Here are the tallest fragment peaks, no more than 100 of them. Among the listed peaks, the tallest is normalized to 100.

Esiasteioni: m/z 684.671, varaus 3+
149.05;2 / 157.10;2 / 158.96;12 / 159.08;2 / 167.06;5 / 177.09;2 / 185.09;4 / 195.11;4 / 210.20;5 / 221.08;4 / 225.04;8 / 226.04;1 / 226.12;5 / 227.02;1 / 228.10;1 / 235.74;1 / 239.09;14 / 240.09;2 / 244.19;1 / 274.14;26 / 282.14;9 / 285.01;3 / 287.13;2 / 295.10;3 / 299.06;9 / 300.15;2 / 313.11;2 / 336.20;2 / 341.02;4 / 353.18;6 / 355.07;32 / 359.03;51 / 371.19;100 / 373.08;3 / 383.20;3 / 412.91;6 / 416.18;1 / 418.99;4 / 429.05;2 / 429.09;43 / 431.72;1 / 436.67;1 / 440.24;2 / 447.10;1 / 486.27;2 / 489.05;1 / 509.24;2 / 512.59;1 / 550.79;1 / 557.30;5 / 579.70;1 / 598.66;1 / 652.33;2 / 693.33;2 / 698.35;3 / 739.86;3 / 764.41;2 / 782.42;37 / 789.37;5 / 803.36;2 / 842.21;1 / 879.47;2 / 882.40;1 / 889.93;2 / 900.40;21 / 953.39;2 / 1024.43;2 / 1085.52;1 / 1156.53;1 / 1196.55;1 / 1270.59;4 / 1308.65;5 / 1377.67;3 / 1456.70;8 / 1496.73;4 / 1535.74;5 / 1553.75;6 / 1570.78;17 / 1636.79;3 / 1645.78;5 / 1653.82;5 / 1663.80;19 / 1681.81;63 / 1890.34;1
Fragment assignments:
internal PS-CO: 157.10
y2-H2O+: 159.08
y2+: 177.09
internal PS: 185.09
internal PP: 195.11
internal PQ: 226.12
y3+: 274.14
internal PPS: 282.14
internal TGQ: 287.13
y4-H2O+: 353.18
y4+: 371.19
b8-NH3++: 383.20
b9-NH3++: 431.72
b9++: 440.24
b5+: 486.27
b6+: 557.30
b15++: 698.35
b16-H2O++: 739.86
b8-H2O+: 764.41
b8+: 782.42
b9+: 879.47
b19++: 889.93
y14+: 1270.59
b14+: 1308.65
b15-H2O+: 1377.67
b16+: 1496.73
b17-H2O+: 1535.74
b17+: 1553.75
a18+: 1653.82
b18-H2O+: 1663.80
b18+: 1681.81
Best candidate: KGKGDAPQPPSSGTSTGQPPSA
Probability: 99%
Backbone bonds with an ion: 11 of 21
Source protein: Putative signal peptidase I (NVIE_017480, A0A060HR70)
Location: 167-188
Species: Nitrososphaera viennensis
Neutral mass: 2050.991 Da
Order taken from the database: K1-D5, P7-Q8, P10-T14, S21-A22

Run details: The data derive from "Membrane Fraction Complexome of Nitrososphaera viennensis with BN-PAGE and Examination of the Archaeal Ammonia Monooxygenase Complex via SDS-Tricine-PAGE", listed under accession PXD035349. The sample was obtained from Nitrososphaera viennensis EN76. The sample: strain: EN76; material: membrane fraction; medium: freshwater medium with ammonium chloride and pyruvate; setting: continuous bioreactor culture; extract: n-dodecyl-beta-D-maltoside solubilised membrane proteins, gel bands. Proteolysis was carried out with trypsin. The data come from Q Exactive HF. The peak lists were processed by MaxQuant, which moves fragments of known charge to their 1+ m/z.